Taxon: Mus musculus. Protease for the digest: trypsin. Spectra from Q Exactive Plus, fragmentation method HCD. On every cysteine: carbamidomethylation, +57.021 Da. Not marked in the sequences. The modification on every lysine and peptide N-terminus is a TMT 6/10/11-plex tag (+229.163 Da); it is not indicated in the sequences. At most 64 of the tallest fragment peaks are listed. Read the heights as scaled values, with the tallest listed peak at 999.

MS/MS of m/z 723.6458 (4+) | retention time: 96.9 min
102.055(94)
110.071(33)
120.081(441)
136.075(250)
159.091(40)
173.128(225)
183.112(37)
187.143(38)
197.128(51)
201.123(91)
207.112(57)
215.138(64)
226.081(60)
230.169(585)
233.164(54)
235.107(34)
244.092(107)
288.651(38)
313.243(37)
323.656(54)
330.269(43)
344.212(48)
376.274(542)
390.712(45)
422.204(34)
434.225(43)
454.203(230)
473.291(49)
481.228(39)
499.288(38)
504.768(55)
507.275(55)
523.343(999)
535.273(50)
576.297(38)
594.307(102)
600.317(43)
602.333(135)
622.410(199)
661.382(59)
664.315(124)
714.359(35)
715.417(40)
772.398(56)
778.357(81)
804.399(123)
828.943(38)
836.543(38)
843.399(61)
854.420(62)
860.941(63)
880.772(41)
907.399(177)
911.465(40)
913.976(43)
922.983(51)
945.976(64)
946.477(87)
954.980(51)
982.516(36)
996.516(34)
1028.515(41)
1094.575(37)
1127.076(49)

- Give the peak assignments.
  523.343 [y_2]; 230.169 [cleaved tag]; 376.274 [y_1]; 120.081 [imm(F)]; 173.128 [int(TV-CO)]; 622.410 [y_3]; 907.399 [b_6]; 602.333 [int(EDK)]; 664.315 [b_4]; 804.399 [b_10²⁺]; 244.092 [int(EN)]; 102.055 [imm(E)]; 201.123 [int(TV)]; 946.477 [b_13-H2O²⁺ isotope]; 778.357 [b_5]; 215.138 [int(LT)]; 945.976 [b_13-H2O²⁺]; 860.941 [b_11²⁺]; 843.399 [b_6-CH4SO]; 226.081 [int(EN-H2O)]; 207.112 [int(SF-CO)]; 507.275 [a_3]; 197.128 [int(LT-H2O)]; 954.980 [b_13²⁺]; 535.273 [b_3]; 473.291 [int(DK)]; 1127.076 [b_16-NH3²⁺]; 600.317 [b_4-CH4SO]; 434.225 [b_2]; 1028.515 [b_14²⁺]; 911.465 [b_12²⁺]; 715.417 [int(EDKL)]; 187.143 [int(LT-CO)]; 836.543 [y_5]; 183.112 [int(TV-H2O)]; 714.359 [b_5-CH4SO]; 235.107 [int(SF)]

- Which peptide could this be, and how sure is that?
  {"GM(+15.99)TENEVEDKLTSFITVFK": "confident, 99%"}

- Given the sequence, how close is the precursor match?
  Referenced to the computed m/z of 723.6474, the error is -2.3 ppm.